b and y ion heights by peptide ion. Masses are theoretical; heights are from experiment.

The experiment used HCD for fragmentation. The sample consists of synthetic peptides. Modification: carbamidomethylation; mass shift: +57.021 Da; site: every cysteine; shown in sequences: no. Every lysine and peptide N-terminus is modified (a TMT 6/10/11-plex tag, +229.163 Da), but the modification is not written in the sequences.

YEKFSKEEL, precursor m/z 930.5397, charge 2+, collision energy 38
393.2336:42 "b_1", 522.2761:53 "b_2", 557.3209:4 "b_5++", 669.9053:38 "y_7++", 734.4266:21 "y_8++"
735.9498:43 "b_6++", 747.4450:25 "y_4", 800.4711:90 "b_7++", 834.4770:47 "y_5", 864.9924:100 "b_8++"
879.5340:58 "b_3", 981.5454:37 "y_6", 1026.6024:31 "b_4", 1113.6345:18 "b_5", 1338.8033:20 "y_7"
1467.8459:13 "y_8"

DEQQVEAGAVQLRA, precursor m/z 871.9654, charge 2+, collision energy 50
246.1561:8 "y_2", 345.1971:100 "b_1", 359.2401:4 "y_3", 474.2397:52 "b_2", 487.2987:2 "y_4"
586.3671:1 "y_5", 602.2983:43 "b_3", 714.4257:6 "y_7", 730.3569:43 "b_4", 785.4628:4 "y_8"
829.4253:9 "b_5", 914.5054:2 "y_9", 958.4679:6 "b_6", 1029.5050:2 "b_7", 1086.5265:3 "b_8"

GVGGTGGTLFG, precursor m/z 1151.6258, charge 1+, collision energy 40
223.1077:4 "y_2", 287.1917:100 "b_1", 386.2601:40 "b_2", 443.2816:33 "b_3", 500.3030:30 "b_4"
601.3507:14 "b_5", 658.3721:16 "b_6", 715.3936:26 "b_7", 816.4413:13 "b_8", 929.5254:1 "b_9"

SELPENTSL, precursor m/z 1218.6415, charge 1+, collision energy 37
219.1339:1 "y_2", 317.2022:17 "b_1", 446.2448:100 "b_2", 559.3289:34 "b_3", 656.3817:4 "b_4"
660.3199:2 "y_6", 785.4243:6 "b_5", 899.4672:4 "b_6", 1000.5148:1 "b_7"

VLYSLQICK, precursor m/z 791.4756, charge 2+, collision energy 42
329.2386:100 "b_1", 376.2757:28 "y_1", 442.3227:62 "b_2", 536.3064:44 "y_2", 605.3860:31 "b_3"
649.3904:25 "y_3", 692.4180:36 "b_4", 777.4490:13 "y_4", 805.5021:13 "b_5", 890.5331:7 "y_5"
933.5607:20 "b_6", 977.5651:11 "y_6", 1046.6448:4 "b_7", 1140.6284:6 "y_7", 1206.6754:1 "b_8"
1253.7125:6 "y_8"

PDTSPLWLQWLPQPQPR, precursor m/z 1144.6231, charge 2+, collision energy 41
175.1190:10 "y_1", 272.1717:31 "y_2", 327.2230:1 "b_1", 400.2303:2 "y_3", 442.2499:100 "b_2"
497.2831:26 "y_4", 543.2976:25 "b_3", 625.3416:2 "y_5", 630.3297:37 "b_4", 722.3944:32 "y_6"
727.3824:9 "b_5", 835.4785:10 "y_7", 840.4664:41 "b_6", 1021.5578:7 "y_8", 1026.5458:20 "b_7"
1139.6299:10 "b_8", 1149.6163:6 "y_9", 1262.7004:6 "y_10", 1267.6884:7 "b_9", 1448.7798:3 "y_11"
1561.8638:1 "y_12", 1658.9165:5 "y_13", 1745.9486:1 "y_14", 1846.9962:3 "y_15"

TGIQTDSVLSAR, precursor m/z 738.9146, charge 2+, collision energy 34
175.1190:46 "y_1", 246.1561:6 "y_2", 331.2179:32 "b_1", 333.1881:9 "y_3", 388.2393:21 "b_2"
446.2722:7 "y_4", 501.3234:30 "b_3", 629.3820:22 "b_4", 632.3726:100 "y_6", 747.3995:9 "y_7"
845.4566:59 "b_6", 848.4472:12 "y_8", 932.4886:19 "b_7", 976.5058:18 "y_9", 1031.5570:22 "b_8"
1089.5898:5 "y_10", 1144.6411:12 "b_9", 1146.6113:25 "y_11", 1231.6731:6 "b_10", 1302.7102:8 "b_11"

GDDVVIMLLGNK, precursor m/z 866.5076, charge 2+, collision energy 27
376.2757:22 "y_1", 402.2186:35 "b_2", 490.3187:20 "y_2", 517.2455:100 "b_3", 547.3401:65 "y_3"
616.3140:29 "b_4", 660.4242:39 "y_4", 715.3824:41 "b_5", 773.5082:32 "y_5", 828.4664:47 "b_6"
904.5488:38 "y_6", 959.5070:33 "b_7", 1017.6328:38 "y_7", 1072.5909:31 "b_8", 1116.7012:22 "y_8"
1185.6750:34 "b_9", 1215.7697:49 "y_9", 1242.6965:10 "b_10", 1330.7966:15 "y_10"

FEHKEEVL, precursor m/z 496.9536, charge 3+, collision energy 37
132.1019:15 "y_1", 231.1703:16 "y_2", 322.1737:100 "b_3++", 500.8026:34 "b_4++", 506.2812:64 "b_2"
565.3240:26 "b_5++", 629.8452:48 "b_6++", 643.3401:3 "b_3", 679.3795:3 "b_7++", 846.5134:2 "y_5"